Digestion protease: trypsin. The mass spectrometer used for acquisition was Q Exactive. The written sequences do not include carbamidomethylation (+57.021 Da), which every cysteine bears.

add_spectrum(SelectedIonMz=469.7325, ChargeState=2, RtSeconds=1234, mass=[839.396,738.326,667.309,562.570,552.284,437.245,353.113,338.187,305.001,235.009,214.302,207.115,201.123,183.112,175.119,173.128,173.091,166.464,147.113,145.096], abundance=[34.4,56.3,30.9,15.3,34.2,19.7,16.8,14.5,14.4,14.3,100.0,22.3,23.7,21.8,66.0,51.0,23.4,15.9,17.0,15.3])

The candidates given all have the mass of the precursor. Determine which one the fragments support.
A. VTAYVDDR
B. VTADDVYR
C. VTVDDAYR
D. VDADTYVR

VTADDVYR, candidate B. b and y ions matched to peaks: 4 for A, 7 for B, 4 for C and 3 for D.

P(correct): 99%
Interpreted peaks: a2+ at 173.128 | y1+ at 175.119 | b2-H2O+ at 183.112 | b2+ at 201.123 | y2+ at 338.187 | y3+ at 437.245 | y4+ at 552.284 | y5+ at 667.309 | y7+ at 839.396